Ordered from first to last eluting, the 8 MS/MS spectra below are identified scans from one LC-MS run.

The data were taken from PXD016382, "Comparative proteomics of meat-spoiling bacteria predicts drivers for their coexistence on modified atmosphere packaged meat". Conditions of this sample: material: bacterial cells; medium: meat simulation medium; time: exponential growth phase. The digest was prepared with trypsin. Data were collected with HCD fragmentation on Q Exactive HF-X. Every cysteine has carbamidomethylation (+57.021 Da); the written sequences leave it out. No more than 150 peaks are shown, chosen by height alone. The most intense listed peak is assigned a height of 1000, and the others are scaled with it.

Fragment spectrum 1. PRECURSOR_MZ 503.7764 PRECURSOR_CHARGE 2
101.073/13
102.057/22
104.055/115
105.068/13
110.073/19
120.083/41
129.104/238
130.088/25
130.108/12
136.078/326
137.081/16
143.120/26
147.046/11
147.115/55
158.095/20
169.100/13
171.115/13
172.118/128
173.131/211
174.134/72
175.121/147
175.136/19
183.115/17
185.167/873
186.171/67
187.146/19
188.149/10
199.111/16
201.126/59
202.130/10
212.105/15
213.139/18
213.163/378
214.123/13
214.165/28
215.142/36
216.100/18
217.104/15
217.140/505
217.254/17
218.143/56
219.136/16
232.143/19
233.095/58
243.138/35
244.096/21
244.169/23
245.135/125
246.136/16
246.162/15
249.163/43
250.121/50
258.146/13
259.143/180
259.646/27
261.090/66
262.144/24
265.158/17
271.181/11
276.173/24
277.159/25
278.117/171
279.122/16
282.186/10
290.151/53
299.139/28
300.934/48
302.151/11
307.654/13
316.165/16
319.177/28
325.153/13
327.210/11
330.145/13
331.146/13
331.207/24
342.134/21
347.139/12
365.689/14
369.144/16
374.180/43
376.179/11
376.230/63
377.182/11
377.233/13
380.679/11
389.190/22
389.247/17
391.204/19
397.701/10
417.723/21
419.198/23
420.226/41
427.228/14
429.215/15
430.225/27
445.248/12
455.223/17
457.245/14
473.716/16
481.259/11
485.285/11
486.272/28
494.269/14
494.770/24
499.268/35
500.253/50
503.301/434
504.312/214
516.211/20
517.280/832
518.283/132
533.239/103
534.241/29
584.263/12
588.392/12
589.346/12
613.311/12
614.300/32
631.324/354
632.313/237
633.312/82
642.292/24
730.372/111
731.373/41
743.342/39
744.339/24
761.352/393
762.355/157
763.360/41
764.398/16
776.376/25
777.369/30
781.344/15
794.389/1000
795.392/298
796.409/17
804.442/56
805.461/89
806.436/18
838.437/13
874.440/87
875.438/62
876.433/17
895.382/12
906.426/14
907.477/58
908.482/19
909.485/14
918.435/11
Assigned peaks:
175.121	y1
232.143	y2
319.177	y3
420.226	y4
517.280	y5
259.143	y5(2+)
631.324	y6
316.165	y6(2+)
794.389	y7
397.701	y7(2+)
907.477	y8
213.163	b2
376.230	b3
158.095	y1-NH3
302.151	y3-NH3
499.268	y5-H2O
500.253	y5-NH3
613.311	y6-H2O
614.300	y6-NH3
307.654	y6-NH3(2+)
776.376	y7-H2O
777.369	y7-NH3
185.167	a2
494.770	precursor-H2O(2+)
171.115	int PT-CO
199.111	int PT
212.105	int NP
249.163	int IY-CO
250.121	int YN-CO
277.159	int IY
278.117	int YN
391.204	int IYN
136.078	Y immonium
137.081	Y immonium 13C
186.171	a2 13C
214.165	b2 13C
259.646	y5(2+) 13C
279.122	int YN 13C
377.233	b3 13C
518.283	y5 13C
795.392	y7 13C
908.482	y8 13C
909.485	y8 13C2
Ranking:
1. VIYNPTSGR 0.99

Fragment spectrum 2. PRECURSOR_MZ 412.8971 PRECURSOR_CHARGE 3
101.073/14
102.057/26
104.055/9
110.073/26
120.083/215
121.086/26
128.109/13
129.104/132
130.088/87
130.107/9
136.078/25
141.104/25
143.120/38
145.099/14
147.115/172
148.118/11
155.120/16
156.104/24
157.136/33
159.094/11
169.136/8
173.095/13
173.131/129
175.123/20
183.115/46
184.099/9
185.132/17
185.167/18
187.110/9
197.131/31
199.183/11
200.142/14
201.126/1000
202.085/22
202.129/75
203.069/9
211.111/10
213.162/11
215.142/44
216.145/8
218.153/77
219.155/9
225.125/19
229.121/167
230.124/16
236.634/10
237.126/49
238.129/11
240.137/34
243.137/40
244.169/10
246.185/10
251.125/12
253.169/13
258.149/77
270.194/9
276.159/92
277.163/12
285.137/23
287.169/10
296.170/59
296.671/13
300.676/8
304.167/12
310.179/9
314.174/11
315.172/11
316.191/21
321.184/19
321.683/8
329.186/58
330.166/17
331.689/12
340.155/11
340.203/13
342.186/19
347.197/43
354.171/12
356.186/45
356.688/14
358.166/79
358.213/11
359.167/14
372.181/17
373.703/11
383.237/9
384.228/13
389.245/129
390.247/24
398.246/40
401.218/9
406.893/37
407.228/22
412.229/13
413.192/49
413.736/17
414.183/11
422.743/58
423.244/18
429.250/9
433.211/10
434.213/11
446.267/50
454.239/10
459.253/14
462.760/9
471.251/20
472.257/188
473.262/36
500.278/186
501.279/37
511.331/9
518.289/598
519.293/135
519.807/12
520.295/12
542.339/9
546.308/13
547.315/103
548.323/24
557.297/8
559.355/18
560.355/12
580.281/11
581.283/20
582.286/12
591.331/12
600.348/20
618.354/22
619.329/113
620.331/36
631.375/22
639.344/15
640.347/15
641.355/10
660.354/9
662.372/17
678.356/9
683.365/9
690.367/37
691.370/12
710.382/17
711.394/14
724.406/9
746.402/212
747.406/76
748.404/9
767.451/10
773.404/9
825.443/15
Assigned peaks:
147.115	y1
218.153	y2
347.197	y3
446.267	y4
547.315	y5
618.354	y6
270.194	b2
472.257	b4
236.634	b4(2+)
619.329	b5
690.367	b6
129.104	y1-H2O
130.088	y1-NH3
200.142	y2-H2O
201.126	y2-NH3
329.186	y3-H2O
600.348	y6-H2O
300.676	y6-H2O(2+)
253.169	b2-NH3
340.203	b3-NH3
773.404	b7-H2O
591.331	a5
662.372	a6
406.893	precursor-H2O(3+)
145.099	int AT-CO
173.095	int AT
203.069	int SD
211.111	int VE-H2O
229.121	int VE
102.057	E immonium
120.083	F immonium
121.086	F immonium 13C
130.107	y1-H2O 13C
148.118	y1 13C
202.129	y2-NH3 13C
219.155	y2 13C
230.124	int VE 13C
407.228	precursor-H2O(3+) 13C
473.262	b4 13C
548.323	y5 13C
620.331	b5 13C
691.370	b6 13C
Ranking:
1. LRSDFATVEAK 0.99
From protein: Serine--tRNA ligase (serS, A0AAW9K892)

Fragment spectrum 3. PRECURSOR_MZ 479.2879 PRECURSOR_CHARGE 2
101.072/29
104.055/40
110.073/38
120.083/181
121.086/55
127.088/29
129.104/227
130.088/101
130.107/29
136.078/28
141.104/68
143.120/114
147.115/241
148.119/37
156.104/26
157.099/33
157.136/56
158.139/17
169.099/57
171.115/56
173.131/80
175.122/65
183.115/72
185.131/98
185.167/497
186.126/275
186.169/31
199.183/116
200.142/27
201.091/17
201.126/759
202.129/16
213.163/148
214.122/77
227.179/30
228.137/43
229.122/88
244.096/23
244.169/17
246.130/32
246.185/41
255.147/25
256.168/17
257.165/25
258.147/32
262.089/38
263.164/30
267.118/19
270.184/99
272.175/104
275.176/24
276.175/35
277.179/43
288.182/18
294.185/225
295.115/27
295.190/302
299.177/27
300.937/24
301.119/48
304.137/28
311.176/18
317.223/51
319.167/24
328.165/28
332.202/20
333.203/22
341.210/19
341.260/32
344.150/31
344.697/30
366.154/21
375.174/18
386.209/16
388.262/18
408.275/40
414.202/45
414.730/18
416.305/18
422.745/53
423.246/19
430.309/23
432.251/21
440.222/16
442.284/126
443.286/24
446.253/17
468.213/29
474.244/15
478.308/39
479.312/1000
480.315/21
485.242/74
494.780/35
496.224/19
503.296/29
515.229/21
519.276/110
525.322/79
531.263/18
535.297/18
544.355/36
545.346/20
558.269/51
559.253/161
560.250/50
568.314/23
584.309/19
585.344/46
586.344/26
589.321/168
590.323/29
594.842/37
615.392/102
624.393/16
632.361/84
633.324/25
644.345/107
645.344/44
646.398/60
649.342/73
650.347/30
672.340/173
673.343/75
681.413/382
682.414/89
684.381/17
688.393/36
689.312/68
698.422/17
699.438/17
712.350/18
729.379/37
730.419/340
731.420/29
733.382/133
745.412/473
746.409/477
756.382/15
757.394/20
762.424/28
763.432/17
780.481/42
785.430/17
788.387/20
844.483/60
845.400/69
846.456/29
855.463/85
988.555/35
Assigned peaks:
175.122	y1
272.175	y2
442.284	y4
589.321	y5
688.393	y6
344.697	y6(2+)
745.412	y7
844.483	y8
422.745	y8(2+)
213.163	b2
270.184	b3
255.147	y2-NH3
525.322	y5-CH4SO
624.393	y6-CH4SO
681.413	y7-CH4SO
780.481	y8-CH4SO
185.167	a2
256.168	int VGV
304.137	int GVM(+15.99)
104.055	M immonium
186.169	a2 13C
423.246	y8(2+) 13C
443.286	y4 13C
590.323	y5 13C
682.414	y7-CH4SO 13C
Ranking:
1. IVGVM(+15.99)GIPR 0.99
From protein: SDR family oxidoreductase (RAK27_05815, A0AAW9K353)
Probably mixed in: LLTEALGDK (2+), giving y1 147.115, b2 227.179, y3 319.167, y4 432.251, b7 698.422, y7 733.382

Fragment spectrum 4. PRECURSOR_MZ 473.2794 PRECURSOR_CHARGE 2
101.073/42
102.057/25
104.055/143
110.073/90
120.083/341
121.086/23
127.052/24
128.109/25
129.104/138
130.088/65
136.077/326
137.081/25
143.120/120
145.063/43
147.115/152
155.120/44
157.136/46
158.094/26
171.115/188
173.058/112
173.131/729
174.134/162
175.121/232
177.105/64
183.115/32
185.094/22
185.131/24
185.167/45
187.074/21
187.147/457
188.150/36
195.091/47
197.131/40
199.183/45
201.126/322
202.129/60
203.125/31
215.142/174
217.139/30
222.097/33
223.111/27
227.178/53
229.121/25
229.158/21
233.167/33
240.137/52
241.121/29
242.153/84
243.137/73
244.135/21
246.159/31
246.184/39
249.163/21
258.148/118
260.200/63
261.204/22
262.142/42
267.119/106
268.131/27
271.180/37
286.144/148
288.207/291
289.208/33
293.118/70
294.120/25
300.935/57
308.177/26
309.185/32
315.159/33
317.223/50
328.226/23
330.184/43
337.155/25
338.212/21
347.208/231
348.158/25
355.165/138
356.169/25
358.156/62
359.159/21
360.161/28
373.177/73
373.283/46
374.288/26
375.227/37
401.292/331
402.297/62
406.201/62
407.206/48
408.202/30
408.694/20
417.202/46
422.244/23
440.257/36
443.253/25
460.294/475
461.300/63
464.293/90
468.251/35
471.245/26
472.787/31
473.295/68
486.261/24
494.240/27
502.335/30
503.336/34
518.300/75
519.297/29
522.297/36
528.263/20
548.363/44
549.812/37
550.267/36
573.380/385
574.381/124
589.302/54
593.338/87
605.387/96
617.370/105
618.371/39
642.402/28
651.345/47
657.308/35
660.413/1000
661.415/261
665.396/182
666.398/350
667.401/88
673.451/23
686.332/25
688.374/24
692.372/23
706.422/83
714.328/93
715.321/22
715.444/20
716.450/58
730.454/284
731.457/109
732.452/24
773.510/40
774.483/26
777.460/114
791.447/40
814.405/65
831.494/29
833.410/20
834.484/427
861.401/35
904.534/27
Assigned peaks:
175.121	y1
246.159	y2
347.208	y3
460.294	y4
573.380	y5
660.413	y6
173.058	b2
286.144	b3
373.177	b4
486.261	b5
158.094	y1-NH3
330.184	y3-NH3
642.402	y6-H2O
268.131	b3-H2O
355.165	b4-H2O
468.251	b5-H2O
145.063	a2
258.148	a3
328.226	int LIT
356.169	b4-H2O 13C
461.300	y4 13C
574.381	y5 13C
661.415	y6 13C
Ranking:
1. DGLSLITAR 0.99
From protein: TetR/AcrR family transcriptional regulator (RAK27_08260, A0AAW9JVJ9)

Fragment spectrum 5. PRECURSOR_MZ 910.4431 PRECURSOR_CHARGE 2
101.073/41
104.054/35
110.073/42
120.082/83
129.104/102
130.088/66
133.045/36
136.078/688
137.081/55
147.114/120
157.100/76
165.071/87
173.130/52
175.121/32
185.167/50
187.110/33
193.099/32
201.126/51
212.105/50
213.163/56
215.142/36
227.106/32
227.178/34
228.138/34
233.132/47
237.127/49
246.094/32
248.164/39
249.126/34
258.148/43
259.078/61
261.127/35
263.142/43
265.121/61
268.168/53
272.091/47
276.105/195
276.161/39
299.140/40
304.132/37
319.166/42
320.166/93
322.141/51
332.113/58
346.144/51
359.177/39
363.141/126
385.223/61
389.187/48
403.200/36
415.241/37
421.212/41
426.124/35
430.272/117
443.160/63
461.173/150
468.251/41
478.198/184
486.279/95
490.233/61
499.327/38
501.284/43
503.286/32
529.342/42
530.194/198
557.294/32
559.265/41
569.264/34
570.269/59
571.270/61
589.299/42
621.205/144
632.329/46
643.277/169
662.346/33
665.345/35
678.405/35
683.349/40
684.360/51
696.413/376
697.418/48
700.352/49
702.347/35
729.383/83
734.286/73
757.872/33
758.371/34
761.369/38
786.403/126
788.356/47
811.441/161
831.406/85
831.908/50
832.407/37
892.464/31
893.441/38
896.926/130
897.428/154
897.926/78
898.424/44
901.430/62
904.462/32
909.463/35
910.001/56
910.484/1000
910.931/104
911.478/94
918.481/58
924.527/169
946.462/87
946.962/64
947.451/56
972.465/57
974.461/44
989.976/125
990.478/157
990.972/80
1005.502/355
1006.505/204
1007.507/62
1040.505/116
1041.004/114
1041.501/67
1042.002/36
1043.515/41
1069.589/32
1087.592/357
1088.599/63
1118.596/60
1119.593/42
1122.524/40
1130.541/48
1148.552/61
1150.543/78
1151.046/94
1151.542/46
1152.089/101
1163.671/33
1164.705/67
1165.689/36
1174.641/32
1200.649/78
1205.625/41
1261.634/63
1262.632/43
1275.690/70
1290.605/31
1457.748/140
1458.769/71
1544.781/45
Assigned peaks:
147.114	y1
319.166	y3
662.346	y6
904.462	y8
1148.552	y10
1261.634	y11
1457.748	y13
729.383	y13(2+)
1544.781	y14
276.105	b2
363.141	b3
559.265	b5
129.104	y1-H2O
130.088	y1-NH3
1130.541	y10-H2O
212.105	b2-CH4SO
259.078	b2-NH3
299.140	b3-CH4SO
443.160	b4-NH3
901.430	precursor-H2O(2+)
101.073	Q immonium
104.054	M immonium
1262.632	y11 13C
Ranking:
1. M(+15.99)QSPVLDELETEIGDK 0.90
From protein: Thioredoxin (trxA, A0AAW9K564)

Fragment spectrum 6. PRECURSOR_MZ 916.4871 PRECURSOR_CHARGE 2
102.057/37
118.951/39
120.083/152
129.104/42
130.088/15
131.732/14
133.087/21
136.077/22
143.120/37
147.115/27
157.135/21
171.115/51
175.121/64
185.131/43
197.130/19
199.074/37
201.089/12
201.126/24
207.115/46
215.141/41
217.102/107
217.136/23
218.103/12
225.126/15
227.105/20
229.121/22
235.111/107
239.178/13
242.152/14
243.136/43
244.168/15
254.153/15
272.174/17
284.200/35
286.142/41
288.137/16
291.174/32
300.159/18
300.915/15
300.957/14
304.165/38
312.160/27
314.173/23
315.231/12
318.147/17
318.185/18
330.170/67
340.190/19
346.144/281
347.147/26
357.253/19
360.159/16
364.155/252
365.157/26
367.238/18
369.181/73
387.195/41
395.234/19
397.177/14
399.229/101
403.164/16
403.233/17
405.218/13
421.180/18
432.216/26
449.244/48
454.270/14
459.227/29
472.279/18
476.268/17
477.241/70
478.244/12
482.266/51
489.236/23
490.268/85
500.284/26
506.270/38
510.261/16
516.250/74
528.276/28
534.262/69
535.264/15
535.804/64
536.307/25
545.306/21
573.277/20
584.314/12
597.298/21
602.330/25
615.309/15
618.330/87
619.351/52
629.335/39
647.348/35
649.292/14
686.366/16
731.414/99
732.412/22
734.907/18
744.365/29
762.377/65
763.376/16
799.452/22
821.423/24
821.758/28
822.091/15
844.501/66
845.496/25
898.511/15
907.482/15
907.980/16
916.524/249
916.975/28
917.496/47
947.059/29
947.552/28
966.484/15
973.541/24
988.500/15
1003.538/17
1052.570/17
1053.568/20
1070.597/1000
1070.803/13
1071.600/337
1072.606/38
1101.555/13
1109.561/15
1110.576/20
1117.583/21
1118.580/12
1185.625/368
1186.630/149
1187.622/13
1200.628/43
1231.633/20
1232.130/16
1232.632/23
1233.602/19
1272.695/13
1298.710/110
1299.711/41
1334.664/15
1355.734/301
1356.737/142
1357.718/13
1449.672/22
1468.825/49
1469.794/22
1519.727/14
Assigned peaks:
175.121	y1
304.165	y2
403.233	y3
490.268	y4
618.330	y5
731.414	y6
844.501	y7
973.541	y8
1070.597	y9
535.804	y9(2+)
1185.625	y10
1298.710	y11
1355.734	y12
1468.825	y13
734.907	y13(2+)
235.111	b2
364.155	b3
477.241	b4
534.262	b5
647.348	b6
762.377	b7
1101.555	b10
1053.568	y9-NH3
584.314	y10-H2O(2+)
217.102	b2-H2O
346.144	b3-H2O
459.227	b4-H2O
516.250	b5-H2O
629.335	b6-H2O
744.365	b7-H2O
207.115	a2
449.244	a4
506.270	a5
619.351	a6
907.482	precursor-H2O(2+)
143.120	int LG-CO
171.115	int LG
201.126	int LD-CO
215.141	int EL-CO
225.126	int EL-H2O
227.105	int PE
229.121	int LD
242.152	int LQ
243.136	int EL
284.200	int LGL
286.142	int GLD
300.159	int ELG
312.160	int SEL-H2O
330.170	int SEL
340.190	int PEL
387.195	int SELG
399.229	int LGLD
102.057	E immonium
120.083	F immonium
218.103	b2-H2O 13C
347.147	b3-H2O 13C
365.157	b3 13C
478.244	b4 13C
535.264	b5 13C
536.307	y9(2+) 13C
732.412	y6 13C
763.376	b7 13C
907.980	precursor-H2O(2+) 13C
1071.600	y9 13C
1072.606	y9 13C2
1186.630	y10 13C
1299.711	y11 13C
1356.737	y12 13C
Ranking:
1. FSELGLDPELLQSVER 0.99
From protein: DEAD-box ATP-dependent RNA helicase CshA (cshA, A0AAW9JPV5)

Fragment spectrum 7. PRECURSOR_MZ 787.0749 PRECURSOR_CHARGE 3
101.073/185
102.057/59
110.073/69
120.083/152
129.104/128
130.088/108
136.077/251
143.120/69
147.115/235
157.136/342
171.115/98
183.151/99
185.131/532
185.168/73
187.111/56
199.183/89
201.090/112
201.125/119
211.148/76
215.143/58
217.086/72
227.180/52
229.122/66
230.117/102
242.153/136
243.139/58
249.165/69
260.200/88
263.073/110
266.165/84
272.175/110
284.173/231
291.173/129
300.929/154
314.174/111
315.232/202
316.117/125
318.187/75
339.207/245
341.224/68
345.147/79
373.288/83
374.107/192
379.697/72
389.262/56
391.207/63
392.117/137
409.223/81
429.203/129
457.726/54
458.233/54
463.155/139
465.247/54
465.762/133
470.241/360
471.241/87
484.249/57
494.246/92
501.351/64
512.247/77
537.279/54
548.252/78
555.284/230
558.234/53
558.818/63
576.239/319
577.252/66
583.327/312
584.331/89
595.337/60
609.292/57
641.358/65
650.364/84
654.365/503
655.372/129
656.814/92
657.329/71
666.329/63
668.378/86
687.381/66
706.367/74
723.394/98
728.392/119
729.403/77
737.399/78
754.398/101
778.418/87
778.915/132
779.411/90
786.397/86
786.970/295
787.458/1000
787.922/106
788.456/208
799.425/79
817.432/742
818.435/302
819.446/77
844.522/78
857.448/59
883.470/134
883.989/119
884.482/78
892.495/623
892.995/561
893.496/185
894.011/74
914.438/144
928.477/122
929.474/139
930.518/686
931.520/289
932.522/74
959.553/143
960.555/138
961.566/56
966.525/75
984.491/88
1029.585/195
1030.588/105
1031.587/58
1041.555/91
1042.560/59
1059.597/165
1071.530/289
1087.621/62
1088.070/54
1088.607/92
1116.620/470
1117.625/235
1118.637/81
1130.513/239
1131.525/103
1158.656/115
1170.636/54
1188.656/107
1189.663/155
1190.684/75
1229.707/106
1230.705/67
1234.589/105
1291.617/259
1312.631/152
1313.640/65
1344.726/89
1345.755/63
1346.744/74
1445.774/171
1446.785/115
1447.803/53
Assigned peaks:
147.115	y1
284.173	y2
470.241	y4
583.327	y5
654.365	y6
817.432	y7
409.223	y7(2+)
930.518	y8
465.762	y8(2+)
1029.585	y9
1116.620	y10
558.818	y10(2+)
1229.707	y11
1344.726	y12
1445.774	y13
723.394	y13(2+)
892.495	y16(2+)
185.131	b2
314.174	b3
429.203	b4
576.239	b5
914.438	b8
1130.513	b10
129.104	y1-H2O
130.088	y1-NH3
266.165	y2-H2O
799.425	y7-H2O
778.418	y14-H2O(2+)
778.915	y14-NH3(2+)
883.989	y16-NH3(2+)
558.234	b5-H2O
609.292	b6-CH4SO
1312.631	b12-H2O
157.136	a2
143.120	int LG-CO
171.115	int LG
183.151	int PL-CO
187.111	int SV
201.090	int AE
201.125	int IS
211.148	int PL
217.086	int TD
229.122	int DI
230.117	int QT
242.153	int LQ
263.073	int DM(+15.99)
316.117	int AED
339.207	int PLQ
345.147	int QTD
374.107	int EDM(+15.99)-H2O
392.117	int EDM(+15.99)
458.233	int LQTD
463.155	int AEDM(+15.99)
555.284	int PLQTD
101.073	Q immonium
102.057	E immonium
110.073	H immonium
136.077	Y immonium
471.241	y4 13C
584.331	y5 13C
655.372	y6 13C
779.411	y14-NH3(2+) 13C
818.435	y7 13C
892.995	y16(2+) 13C
893.496	y16(2+) 13C2
931.520	y8 13C
932.522	y8 13C2
1030.588	y9 13C
1031.587	y9 13C2
1117.625	y10 13C
1118.637	y10 13C2
1131.525	b10 13C
1230.705	y11 13C
1313.640	b12-H2O 13C
1446.785	y13 13C
Ranking:
1. IAEDM(+15.99)PLQTDISVLYALGEHK 0.99
From protein: Endolytic murein transglycosylase (mltG, A0AAW9K061)
Probably mixed in: DKEELIEALQTQDETLQLLK (3+), giving y2 260.200, y3 373.288, b6 728.392, y7 844.522, b8 928.477, y8 959.553, b9 1041.555, y10 1188.656

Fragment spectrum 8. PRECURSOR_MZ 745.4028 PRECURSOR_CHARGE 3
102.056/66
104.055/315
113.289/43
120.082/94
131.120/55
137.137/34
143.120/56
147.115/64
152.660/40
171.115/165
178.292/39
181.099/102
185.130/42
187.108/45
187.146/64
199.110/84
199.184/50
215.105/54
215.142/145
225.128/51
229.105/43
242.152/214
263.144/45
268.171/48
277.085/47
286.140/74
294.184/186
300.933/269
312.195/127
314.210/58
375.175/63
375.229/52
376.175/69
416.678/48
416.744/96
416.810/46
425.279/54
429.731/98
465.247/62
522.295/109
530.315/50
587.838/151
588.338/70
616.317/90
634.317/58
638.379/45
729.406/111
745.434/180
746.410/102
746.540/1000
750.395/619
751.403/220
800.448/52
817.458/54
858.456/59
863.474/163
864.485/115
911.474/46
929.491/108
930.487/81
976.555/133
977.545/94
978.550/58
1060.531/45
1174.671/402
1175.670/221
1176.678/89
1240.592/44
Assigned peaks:
147.115	y1
375.229	y3
522.295	y4
750.395	y6
863.474	y7
976.555	y8
1174.671	y10
587.838	y10(2+)
242.152	b2
616.317	b5
729.406	b6
858.456	b7
929.491	b8
1060.531	b9
225.128	b2-NH3
911.474	b8-H2O
171.115	int PT-CO
181.099	int PT-H2O
187.146	int LT-CO
199.110	int PT
215.142	int LT
229.105	int MP
294.184	int PTL-H2O
312.195	int PTL
375.175	int LTC
376.175	int PMF
425.279	int PTLL
102.056	E immonium
104.055	M immonium
120.082	F immonium
588.338	y10(2+) 13C
751.403	y6 13C
864.485	y7 13C
930.487	b8 13C
1175.670	y10 13C
1176.678	y10 13C2
Ranking:
1. IQLTCIEAMPTLLPMFVEK 0.99
From protein: NAD(P)/FAD-dependent oxidoreductase (RAK27_00695, A0AAW9K4A7)